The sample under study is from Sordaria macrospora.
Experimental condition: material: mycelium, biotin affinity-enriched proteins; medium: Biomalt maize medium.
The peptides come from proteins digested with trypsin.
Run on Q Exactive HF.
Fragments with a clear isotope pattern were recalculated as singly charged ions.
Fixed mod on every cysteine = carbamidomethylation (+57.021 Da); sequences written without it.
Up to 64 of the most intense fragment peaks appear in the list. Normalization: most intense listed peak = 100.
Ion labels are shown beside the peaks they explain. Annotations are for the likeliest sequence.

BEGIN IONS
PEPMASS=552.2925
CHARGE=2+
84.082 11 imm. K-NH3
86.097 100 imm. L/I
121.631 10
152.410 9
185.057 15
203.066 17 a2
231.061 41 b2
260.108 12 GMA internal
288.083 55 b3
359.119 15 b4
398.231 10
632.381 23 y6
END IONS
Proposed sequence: DDGALGMALLK - 90%
Mods: none
Precursor mass error: +1.1 ppm
Intensity explained: 86%
Order not fixed by the main ion series: G6-K11